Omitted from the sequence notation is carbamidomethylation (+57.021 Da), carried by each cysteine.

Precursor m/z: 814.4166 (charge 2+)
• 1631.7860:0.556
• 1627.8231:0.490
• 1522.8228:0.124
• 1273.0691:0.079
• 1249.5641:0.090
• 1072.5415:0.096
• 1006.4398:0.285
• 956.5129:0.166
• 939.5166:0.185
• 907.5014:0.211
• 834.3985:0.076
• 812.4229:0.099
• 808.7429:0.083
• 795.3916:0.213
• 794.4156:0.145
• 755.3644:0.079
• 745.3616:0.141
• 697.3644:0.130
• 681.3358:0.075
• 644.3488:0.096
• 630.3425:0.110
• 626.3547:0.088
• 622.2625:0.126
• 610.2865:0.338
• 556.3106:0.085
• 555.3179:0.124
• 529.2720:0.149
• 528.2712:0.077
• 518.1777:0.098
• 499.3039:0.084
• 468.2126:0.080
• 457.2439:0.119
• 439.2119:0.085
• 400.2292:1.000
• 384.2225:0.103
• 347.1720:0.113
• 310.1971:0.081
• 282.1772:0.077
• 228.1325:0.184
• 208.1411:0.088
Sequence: FQAQM[Oxidation]VILATGGYGR (probable)
Molecular formula: C72H114N20O21S; Mass error: -0.1 ppm; Intensity explained: 23%; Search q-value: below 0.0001; Observed mass: 1626.819 Da; Stretches of unproven order: F1-A3, Q4-M5, T10-R15
Ion assignments:
610.2865: y6
681.3358: y7
794.4156: y8
907.5014: y9
347.1720: b3
622.2625: b5
1627.8231: prec

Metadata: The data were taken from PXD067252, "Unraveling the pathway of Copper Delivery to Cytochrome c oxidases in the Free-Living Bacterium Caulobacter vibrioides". The biological source of the sample is Caulobacter vibrioides NA1000. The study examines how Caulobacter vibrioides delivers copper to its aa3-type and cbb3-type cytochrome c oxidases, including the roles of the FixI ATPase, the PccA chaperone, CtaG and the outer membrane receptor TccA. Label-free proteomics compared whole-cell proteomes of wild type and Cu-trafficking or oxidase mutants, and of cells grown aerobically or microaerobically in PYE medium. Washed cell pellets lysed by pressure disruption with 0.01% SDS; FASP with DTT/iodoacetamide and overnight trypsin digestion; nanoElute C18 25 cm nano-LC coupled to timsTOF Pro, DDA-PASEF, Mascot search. Digest: trypsin. Instrument used: timsTOF Pro.